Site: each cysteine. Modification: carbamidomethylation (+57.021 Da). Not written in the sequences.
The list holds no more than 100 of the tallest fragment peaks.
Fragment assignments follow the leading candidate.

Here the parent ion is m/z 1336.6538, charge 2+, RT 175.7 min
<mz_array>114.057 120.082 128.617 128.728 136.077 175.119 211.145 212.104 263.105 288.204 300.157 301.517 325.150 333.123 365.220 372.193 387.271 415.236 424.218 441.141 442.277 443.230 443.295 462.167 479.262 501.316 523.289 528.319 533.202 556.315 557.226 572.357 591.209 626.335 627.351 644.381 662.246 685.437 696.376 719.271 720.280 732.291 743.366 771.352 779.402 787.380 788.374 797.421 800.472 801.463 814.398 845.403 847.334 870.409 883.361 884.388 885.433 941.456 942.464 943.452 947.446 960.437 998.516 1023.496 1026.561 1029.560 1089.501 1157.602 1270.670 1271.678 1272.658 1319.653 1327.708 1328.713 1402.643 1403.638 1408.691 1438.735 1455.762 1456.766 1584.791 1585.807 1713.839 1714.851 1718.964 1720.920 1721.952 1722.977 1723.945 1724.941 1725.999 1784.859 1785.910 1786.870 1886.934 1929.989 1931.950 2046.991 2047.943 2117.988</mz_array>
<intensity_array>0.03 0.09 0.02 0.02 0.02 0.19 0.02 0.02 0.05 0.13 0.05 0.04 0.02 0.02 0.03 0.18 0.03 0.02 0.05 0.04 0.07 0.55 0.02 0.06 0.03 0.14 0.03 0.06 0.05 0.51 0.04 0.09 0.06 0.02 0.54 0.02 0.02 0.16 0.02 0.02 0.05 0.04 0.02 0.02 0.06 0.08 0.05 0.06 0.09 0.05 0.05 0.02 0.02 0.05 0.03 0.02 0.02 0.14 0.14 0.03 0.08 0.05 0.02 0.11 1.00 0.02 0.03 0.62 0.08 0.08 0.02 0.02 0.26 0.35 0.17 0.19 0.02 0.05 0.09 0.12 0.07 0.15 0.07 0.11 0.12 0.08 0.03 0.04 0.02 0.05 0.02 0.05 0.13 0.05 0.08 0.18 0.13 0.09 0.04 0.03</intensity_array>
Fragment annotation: 175.12 y1, 288.20 y2, 387.27 y3, 501.32 y4, 572.36 y5, 685.44 y6, 800.47 y7, 1026.56 y9, 1157.60 y10, 1270.67 y11, 1327.71 y12, 1455.76 y13, 1584.79 y14, 1713.84 y15, 1784.86 y16, 1023.50 y18^2+, 372.19 b3, 443.23 b4, 556.32 b5, 627.35 b6, 787.38 b7, 1402.64 b13, 1438.74 y13-NH3, 870.41 b8-H2O, 941.46 b9-H2O, 415.24 a4, 528.32 a5, 300.16 int(DLA), 333.12 int(ACT), 462.17 int(CTAE), 120.08 Imm-F, 942.46 b9-H2O M+1, 1271.68 y11 M+1, 1328.71 y12 M+1, 1403.64 b13 M+1, 1456.77 y13 M+1, 1714.85 y15 M+1
Assignment: [Gln->pyro-Glu]-QLFALACTAEEQGIMPEDLANVIR
Posterior probability: 0.99
Modifications: cyclisation to pyroglutamate on the N-terminus
Calculated monoisotopic mass: 2671.2986 Da
Error: -2.1 ppm
Backbone bonds with an ion: 20 of 23
From protein: Guanine nucleotide-binding protein G(i) subunit alpha-2 (GNAI2, P50147)
Residues: 106-129
Organism: Gallus gallus
Precursor neutral mass: 2671.293 Da
Order not shown by the fragments: Q1-F3, P16-E17

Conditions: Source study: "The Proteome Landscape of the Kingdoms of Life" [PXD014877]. Conditions of this sample: organism: Gallus gallus; fraction: high-pH fraction 7. Digestion was done with trypsin. Instrument = Q Exactive; fragmentation = HCD.